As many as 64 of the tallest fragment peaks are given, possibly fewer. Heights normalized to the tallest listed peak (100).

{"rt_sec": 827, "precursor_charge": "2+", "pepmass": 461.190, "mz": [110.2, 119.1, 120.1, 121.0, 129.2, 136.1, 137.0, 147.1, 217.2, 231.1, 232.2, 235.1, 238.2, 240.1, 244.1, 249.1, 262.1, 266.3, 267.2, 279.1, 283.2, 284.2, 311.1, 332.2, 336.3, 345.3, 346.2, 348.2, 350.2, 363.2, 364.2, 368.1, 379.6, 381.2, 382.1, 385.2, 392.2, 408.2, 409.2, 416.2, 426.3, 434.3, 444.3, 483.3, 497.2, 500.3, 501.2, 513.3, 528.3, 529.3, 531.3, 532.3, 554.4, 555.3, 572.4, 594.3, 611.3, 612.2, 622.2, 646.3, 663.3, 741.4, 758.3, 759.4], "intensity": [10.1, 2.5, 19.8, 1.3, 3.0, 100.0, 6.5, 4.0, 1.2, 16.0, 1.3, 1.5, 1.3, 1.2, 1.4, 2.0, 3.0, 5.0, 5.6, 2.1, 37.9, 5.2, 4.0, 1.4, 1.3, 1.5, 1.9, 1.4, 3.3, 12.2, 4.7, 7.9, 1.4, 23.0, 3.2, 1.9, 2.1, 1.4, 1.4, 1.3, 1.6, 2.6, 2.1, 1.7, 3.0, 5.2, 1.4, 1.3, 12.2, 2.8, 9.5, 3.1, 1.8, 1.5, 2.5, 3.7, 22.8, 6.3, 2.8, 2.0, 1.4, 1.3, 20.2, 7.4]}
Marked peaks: 110.2 -> immonium H, 120.1 -> immonium F, 231.1 -> y2+, 249.1 -> y4++, 283.2 -> a2+, 311.1 -> b2+, 350.2 -> y3-H2O+, 368.1 -> y3+, 497.2 -> y4+, 594.3 -> y5-NH3+, 611.3 -> y5+, 612.2 -> y5+ isotope, 758.3 -> y6+, 759.4 -> y6+ isotope
Peptide matches:
1. YFNEHPD (prob. 98%)
Protein: Fructose-bisphosphate aldolase (Ccel_2222, B8I4R0); Observed mass: 920.365 Da; Peptide ends: one end was not made by the enzyme

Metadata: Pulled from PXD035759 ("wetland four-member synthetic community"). Sample conditions: organism: Ruminiclostridium cellulolyticum + Desulfovibrio vulgaris + Methanospirillum hungatei + Methanosaeta concilii; strain: H10 + Hildenborough + JF-1 + GP6; material: cells (quad-culture cell pellet); medium: modified VM medium with 10 g/L cellulose. The proteins underwent trypsin digestion. MS2 spectra: HCD, acquired on LTQ Orbitrap Elite. The fragment scans are low resolution (about ±0.5 m/z).